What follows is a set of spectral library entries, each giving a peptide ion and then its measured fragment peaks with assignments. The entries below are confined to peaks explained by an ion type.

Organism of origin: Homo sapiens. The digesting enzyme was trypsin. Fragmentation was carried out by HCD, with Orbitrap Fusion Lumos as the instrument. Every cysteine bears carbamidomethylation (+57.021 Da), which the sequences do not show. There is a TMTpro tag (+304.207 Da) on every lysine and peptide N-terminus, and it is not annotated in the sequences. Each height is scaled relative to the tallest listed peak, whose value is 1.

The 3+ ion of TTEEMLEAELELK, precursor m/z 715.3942
374.174 [0.064] (internal EML)
451.320 [0.709] (y1)
564.404 [0.562] (y2)
636.352 [0.088] (b3)
675.436 [0.064] (y3-H2O)
693.446 [0.434] (y3)
765.395 [0.684] (b4)
806.530 [0.161] (y4)
878.424 [0.067] (b5-H2O)
896.435 [1.000] (b5)
1009.520 [0.307] (b6)
1138.562 [0.205] (b7)
1209.598 [0.082] (b8)
1338.643 [0.140] (b9)
Confidence: 99%